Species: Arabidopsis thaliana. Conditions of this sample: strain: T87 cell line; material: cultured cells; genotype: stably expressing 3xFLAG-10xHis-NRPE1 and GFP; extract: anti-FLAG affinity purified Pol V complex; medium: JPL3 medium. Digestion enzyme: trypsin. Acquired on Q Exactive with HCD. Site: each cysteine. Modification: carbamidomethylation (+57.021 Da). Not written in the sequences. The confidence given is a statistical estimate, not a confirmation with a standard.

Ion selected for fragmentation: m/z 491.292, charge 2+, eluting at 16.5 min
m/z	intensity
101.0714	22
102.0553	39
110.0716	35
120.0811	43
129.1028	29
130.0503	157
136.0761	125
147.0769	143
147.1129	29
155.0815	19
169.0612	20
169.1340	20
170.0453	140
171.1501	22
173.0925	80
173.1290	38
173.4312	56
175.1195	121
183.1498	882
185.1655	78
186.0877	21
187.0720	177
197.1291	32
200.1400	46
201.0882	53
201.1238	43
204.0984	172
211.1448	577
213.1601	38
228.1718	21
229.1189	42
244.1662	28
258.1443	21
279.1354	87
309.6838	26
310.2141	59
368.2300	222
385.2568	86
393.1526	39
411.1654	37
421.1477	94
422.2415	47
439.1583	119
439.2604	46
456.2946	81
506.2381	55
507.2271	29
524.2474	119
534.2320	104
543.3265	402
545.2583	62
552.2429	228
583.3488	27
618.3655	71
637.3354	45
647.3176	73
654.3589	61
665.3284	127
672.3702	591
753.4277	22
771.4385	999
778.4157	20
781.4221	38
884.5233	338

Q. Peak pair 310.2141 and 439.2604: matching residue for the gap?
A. Difference 129.0463, in line with glutamate (E) (residue mass 129.0426).

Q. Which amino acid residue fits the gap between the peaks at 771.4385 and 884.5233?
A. Difference 113.0848, in line with leucine or isoleucine (L/I) (residue mass 113.0841).

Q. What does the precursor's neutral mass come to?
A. It comes to 980.569 Da, via (m/z − 1.00728) × 2.

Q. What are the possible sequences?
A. PLVESAPIR [99%]

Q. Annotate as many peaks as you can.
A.
  102.0553 immonium E
  175.1195 y1
  183.1498 a2
  185.1655 LV-CO internal
  201.1238 VE-CO internal
  211.1448 b2
  213.1601 LV internal
  229.1189 VE internal
  310.2141 b3
  368.2300 y3-NH3
  385.2568 y3
  439.2604 b4
  456.2946 y4
  543.3265 y5
  654.3589 y6-H2O
  672.3702 y6
  753.4277 y7-H2O
  771.4385 y7
  884.5233 y8